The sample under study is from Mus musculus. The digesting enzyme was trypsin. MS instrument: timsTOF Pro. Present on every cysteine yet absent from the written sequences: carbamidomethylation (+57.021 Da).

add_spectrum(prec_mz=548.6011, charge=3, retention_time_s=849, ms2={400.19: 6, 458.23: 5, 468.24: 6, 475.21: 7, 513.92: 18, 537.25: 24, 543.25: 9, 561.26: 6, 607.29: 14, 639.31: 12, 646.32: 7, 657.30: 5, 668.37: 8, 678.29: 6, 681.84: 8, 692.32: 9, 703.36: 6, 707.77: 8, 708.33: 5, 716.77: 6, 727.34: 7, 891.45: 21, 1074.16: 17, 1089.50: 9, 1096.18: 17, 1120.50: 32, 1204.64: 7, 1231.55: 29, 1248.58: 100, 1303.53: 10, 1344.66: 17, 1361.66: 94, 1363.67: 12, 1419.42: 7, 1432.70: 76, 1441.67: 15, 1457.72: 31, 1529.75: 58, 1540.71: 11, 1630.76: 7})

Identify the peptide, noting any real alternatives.
NPAIQNDFSYYRR - 98%

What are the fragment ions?
891.45 (y6), 1120.50 (y8 +ND), 1248.58 (y9 +Q), 1361.66 (y10 +I), 1432.70 (y11 +A), 1529.75 (y12 +P), 727.34 (y5-NH3), 1231.55 (y9-NH3), 639.31 (int(PAIQND))

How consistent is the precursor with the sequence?
Error in ppm: -2.3 (calculated m/z 548.6023).